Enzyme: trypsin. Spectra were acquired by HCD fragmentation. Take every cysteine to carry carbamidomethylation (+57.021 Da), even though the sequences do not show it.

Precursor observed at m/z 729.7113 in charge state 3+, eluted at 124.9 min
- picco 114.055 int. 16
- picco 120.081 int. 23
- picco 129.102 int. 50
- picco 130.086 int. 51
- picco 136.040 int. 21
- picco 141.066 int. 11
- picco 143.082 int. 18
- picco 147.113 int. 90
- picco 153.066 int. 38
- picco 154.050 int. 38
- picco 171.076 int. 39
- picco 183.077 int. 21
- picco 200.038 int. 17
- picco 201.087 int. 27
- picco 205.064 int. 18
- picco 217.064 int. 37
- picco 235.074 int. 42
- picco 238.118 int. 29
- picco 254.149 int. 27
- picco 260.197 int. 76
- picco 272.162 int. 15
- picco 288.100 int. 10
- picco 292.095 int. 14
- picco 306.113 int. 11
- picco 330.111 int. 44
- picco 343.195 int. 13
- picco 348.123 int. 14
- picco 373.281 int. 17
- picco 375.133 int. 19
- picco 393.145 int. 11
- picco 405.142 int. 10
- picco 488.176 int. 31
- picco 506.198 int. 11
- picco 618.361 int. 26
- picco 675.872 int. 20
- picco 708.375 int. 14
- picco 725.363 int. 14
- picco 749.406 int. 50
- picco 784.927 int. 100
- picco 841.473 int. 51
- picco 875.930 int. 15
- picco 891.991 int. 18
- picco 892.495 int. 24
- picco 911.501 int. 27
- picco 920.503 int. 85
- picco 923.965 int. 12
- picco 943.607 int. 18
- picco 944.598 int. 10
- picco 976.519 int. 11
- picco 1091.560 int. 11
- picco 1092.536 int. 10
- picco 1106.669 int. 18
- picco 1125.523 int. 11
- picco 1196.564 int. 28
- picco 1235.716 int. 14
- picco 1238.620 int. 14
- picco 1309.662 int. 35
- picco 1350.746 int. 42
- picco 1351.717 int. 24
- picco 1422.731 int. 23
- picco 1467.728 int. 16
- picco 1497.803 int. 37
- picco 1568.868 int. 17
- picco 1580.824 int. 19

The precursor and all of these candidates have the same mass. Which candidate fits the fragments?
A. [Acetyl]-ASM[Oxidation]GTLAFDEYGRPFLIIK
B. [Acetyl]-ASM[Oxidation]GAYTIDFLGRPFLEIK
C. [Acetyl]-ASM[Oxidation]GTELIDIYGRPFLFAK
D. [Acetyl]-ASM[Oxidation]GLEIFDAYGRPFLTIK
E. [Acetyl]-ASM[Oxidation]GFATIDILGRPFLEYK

A = [Acetyl]-ASM[Oxidation]GTLAFDEYGRPFLIIK. Matched b and y ions stand at 20 for A, 8 for B, 9 for C, 8 for D and 11 for E.

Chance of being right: 99%
Peak assignments: 147.113: y1; 260.197: y2; 373.281: y3; 943.607: y8; 1106.669: y9; 1235.716: y10; 618.361: y10(2+); 1350.746: y11; 675.872: y11(2+); 1497.803: y12; 749.406: y12(2+); 784.927: y13(2+); 841.473: y14(2+); 891.991: y15(2+); 920.503: y16(2+); 114.055: b1; 201.087: b2; 348.123: b3; 405.142: b4; 506.198: b5; 129.102: y1-H2O; 130.086: y1-NH3; 911.501: y16-H2O(2+); 183.077: b2-H2O; 330.111: b3-H2O; 488.176: b5-H2O; 708.375: prec-CH4SO(3+); 205.064: int M[Oxidation]G; 217.064: int SM[Oxidation]-H2O; 235.074: int SM[Oxidation]; 254.149: int GTL-H2O; 272.162: int GTL; 288.100: int M[Oxidation]GT-H2O; 292.095: int SM[Oxidation]G; 306.113: int M[Oxidation]GT; 343.195: int GTLA; 393.145: int SM[Oxidation]GT; 120.081: F immonium; 892.495: y15(2+) iso1